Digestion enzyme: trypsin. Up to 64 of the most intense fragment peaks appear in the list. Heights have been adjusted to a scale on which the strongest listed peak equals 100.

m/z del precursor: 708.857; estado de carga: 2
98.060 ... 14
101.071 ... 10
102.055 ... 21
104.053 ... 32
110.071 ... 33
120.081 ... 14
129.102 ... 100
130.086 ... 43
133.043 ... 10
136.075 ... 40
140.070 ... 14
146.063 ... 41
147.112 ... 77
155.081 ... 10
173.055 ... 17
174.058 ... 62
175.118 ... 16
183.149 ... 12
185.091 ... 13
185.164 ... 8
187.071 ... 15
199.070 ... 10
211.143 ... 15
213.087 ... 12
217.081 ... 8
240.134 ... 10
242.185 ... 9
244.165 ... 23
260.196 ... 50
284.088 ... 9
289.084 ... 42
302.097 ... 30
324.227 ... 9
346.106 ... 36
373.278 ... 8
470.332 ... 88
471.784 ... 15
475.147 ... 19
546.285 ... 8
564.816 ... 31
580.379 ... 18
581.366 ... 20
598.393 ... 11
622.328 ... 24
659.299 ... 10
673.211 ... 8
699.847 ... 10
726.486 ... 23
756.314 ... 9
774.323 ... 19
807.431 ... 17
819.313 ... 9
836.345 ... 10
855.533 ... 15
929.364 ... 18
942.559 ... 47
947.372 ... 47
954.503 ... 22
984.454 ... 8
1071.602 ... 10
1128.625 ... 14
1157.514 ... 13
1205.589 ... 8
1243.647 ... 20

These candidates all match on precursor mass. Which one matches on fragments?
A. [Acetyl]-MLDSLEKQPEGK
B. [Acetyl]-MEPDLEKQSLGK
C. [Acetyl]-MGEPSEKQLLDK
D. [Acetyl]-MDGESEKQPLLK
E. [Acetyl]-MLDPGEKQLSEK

D; [Acetyl]-MDGESEKQPLLK.

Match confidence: 99%
Assignments: 101.071 = Imm-Q, 102.055 = Imm-E, 104.053 = Imm-M, 129.102 = y1-H2O, 130.086 = y1-NH3, 146.063 = a1, 147.112 = y1, 173.055 = internal-DG, 174.058 = b1, 183.149 = internal-PL-CO, 187.071 = internal-GE, 199.070 = internal-ES-H2O, 211.143 = internal-PL, 217.081 = internal-ES, 242.185 = y2-H2O, 260.196 = y2, 284.088 = internal-DGE-H2O, 289.084 = b2, 302.097 = internal-DGE, 324.227 = internal-PLL, 346.106 = b3, 373.278 = y3, 470.332 = y4, 471.784 = y8^2+, 475.147 = b4, 564.816 = y10^2+, 581.366 = y5-NH3, 598.393 = y5, 622.328 = y11^2+, 673.211 = b6-H2O, 699.847 = precursor-H2O^2+, 726.486 = y6, 819.313 = b7, 855.533 = y7, 929.364 = b8-H2O, 942.559 = y8, 947.372 = b8, 1071.602 = y9, 1128.625 = y10, 1157.514 = b10, 1243.647 = y11